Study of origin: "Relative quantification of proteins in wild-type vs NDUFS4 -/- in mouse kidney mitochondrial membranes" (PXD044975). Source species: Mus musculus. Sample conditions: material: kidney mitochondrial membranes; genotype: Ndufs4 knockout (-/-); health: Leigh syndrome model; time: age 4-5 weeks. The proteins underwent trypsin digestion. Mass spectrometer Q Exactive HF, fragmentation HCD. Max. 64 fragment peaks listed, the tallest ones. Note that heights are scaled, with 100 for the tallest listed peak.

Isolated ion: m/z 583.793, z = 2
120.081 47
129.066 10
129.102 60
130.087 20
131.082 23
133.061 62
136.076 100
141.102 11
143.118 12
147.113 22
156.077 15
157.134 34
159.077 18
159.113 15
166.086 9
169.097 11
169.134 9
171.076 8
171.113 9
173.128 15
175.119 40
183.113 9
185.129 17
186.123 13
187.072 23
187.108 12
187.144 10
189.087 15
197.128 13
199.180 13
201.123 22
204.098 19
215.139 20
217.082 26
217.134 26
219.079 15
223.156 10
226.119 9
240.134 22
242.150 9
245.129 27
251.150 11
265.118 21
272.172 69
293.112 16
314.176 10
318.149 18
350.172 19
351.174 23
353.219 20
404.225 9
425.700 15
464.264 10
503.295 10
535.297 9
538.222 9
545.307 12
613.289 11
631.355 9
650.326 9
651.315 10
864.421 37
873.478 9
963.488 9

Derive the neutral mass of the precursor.
Neutral mass: 1165.571 Da; formula: (m/z − 1.00728) × 2.

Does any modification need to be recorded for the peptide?
Negative.

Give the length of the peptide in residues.
A total of 11 residues.

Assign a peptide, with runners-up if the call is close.
NVLHADVDVAN
P(correct): 0.99

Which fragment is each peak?
y1 (133.061), y2 (204.098), b4 (464.264), b5 (535.297), b6 (650.326), b8 (864.421), b9 (963.488), y2-NH3 (187.072), a2 (186.123)

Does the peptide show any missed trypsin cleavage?
None were missed.